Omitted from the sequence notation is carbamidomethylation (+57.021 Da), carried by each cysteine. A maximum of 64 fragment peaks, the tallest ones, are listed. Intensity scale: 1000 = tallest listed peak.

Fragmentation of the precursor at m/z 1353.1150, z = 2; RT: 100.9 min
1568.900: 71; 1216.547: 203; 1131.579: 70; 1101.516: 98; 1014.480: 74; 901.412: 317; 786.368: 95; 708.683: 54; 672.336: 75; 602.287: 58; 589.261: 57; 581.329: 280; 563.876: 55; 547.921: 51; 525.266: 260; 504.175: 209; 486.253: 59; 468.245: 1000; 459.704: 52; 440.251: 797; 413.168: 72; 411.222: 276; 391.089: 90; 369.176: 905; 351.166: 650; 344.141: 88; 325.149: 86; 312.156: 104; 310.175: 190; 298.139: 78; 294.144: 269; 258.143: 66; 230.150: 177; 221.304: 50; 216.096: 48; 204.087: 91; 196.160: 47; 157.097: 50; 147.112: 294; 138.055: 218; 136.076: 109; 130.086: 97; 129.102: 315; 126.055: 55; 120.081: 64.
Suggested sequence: QVTGVLDDCLCDIDSIDNFNTYK
Assignment confidence: 0.90
Lower-ranked matches: -
Calculated mass: 2704.1996 Da | Cleavages seen: 10 of 22 | Protein: ERO1-like protein beta (ERO1B, Q86YB8) | Residues: 34-56 | Measured neutral mass: 2704.215 Da | Residues the ladder does not order: Q1-L10, C11-I13, D14-S15
Peak labels: 468.25 b5-NH3; 369.18 b4-NH3; 901.41 y7; 129.10 y1-H2O; 147.11 y1; 581.33 b6-NH3; 411.22 y3; 525.27 y4; 504.18 internal LDDC; 1216.55 y10; 310.18 y2; 136.08 Imm-Y; 312.16 b3-NH3; 1101.52 b10; 130.09 y1-NH3; 786.37 y6; 391.09 internal DDC; 344.14 internal LDD; 672.34 y5; 1014.48 y8; 258.14 internal VTG; 120.08 Imm-F; 157.10 internal GV; 216.10 internal NT

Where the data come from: Sample: Homo sapiens. Conditions of this sample: strain: SW480; material: colon carcinoma cells; treatment: KP1537; extract: cytoplasmic fraction; method: shotgun LC-MS/MS, Q Exactive. Ion dissociation was performed by HCD.